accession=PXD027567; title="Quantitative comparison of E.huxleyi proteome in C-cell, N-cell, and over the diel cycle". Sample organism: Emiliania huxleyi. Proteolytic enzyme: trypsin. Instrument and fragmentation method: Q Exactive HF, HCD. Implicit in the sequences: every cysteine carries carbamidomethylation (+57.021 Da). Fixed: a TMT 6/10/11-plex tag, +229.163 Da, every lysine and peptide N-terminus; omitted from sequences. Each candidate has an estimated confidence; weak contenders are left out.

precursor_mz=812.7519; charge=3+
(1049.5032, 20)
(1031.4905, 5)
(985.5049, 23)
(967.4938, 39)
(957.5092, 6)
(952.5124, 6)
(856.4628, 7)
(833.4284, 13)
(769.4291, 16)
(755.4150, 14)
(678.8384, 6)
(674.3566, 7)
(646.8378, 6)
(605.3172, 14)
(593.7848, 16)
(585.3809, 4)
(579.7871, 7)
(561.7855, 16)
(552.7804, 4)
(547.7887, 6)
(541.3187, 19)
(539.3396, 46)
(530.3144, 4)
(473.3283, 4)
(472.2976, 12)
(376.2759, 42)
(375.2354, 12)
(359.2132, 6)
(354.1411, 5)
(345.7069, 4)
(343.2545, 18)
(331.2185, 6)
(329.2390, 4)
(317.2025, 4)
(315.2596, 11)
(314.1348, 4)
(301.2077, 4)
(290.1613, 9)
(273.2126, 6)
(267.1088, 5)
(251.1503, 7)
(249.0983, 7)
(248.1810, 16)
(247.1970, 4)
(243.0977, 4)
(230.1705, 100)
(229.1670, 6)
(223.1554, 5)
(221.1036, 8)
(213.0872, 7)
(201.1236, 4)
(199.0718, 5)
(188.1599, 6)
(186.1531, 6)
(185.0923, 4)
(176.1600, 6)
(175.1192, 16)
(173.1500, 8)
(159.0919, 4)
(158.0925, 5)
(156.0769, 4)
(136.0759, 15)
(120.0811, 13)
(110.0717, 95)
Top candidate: LM(ox)DIDSEHLGIPDTDYK, 99%
Calculated monoisotopic mass: 2435.2296 Da
Precursor error: +1.8 ppm
Bond coverage: 10 of 16
From protein: DNA sliding clamp PCNA (EMIHUDRAFT_456826, R1F7D1)
Taxon: Emiliania huxleyi
Assigned peaks:
ion	m/z
imm. H	110.0717
imm. Y	136.0759
int(PD-CO)	185.0923
int(PD)	213.0872
int(HL-CO)	223.1554
intact tag	230.1705
int(EH-H2O)	249.0983
int(HL)	251.1503
int(EH)	267.1088
int(PDT)	314.1348
a1	315.2596
b1	343.2545
int(SEH)	354.1411
y1	376.2759
y2	539.3396
b3-CH4SO	541.3187
b8++	593.7848
b3	605.3172
b10++	678.8384
y4	755.4150
b5-CH4SO	769.4291
b5	833.4284
b6-CH4SO	856.4628
y6	967.4938
b7-CH4SO	985.5049
b7-H2O	1031.4905
b7	1049.5032